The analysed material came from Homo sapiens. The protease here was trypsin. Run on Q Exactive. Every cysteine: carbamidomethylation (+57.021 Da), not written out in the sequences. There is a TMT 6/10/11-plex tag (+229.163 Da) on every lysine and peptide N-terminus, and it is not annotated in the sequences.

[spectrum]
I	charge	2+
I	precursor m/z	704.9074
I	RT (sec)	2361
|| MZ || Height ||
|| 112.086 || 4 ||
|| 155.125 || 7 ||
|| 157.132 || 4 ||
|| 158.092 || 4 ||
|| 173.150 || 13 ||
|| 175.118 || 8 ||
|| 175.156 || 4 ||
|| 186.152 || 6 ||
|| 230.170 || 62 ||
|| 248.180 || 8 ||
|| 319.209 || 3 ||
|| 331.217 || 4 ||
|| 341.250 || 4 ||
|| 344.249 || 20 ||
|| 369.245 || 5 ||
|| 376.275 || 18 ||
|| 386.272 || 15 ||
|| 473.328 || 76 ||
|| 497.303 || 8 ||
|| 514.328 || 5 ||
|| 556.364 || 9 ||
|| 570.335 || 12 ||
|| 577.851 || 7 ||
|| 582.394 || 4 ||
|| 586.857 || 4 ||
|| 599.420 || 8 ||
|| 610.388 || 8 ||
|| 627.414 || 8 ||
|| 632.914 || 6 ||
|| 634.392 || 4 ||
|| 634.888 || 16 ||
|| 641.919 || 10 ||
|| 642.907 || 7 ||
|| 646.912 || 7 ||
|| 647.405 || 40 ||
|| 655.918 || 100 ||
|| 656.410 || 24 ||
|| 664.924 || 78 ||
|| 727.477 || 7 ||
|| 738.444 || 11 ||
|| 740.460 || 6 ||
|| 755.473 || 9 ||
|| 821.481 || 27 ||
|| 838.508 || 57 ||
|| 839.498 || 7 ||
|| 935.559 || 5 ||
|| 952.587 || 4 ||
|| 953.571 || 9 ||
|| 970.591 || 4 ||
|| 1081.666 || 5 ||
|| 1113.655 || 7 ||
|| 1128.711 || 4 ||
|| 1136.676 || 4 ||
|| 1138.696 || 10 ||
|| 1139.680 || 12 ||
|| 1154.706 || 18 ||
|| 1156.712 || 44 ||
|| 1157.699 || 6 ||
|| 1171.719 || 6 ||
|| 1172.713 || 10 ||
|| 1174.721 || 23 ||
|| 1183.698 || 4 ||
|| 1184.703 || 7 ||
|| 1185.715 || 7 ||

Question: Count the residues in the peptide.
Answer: Length: 7 residues.

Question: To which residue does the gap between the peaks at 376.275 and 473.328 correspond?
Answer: Peak-to-peak difference 97.053; matches proline (P), residue mass 97.053.

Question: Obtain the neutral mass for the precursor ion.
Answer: The m/z less the proton mass (1.00728), all multiplied by 2, is 1407.800 Da.

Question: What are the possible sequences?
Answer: RQLQT[+79.9663]PK - 0.99

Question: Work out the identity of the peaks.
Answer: R-NH3 immonium 112.086, cleaved tag 230.170, y1 376.275, b1 386.272, y2 473.328, b2-NH3 497.303, b2 514.328, y3-H3PO4 556.364, a3 599.420, b3-NH3 610.388, b3 627.414, precursor-H3PO4^2 655.918, a4 727.477, b4-NH3 738.444, b4 755.473, b5-H3PO4 838.508, b6-H3PO4 935.559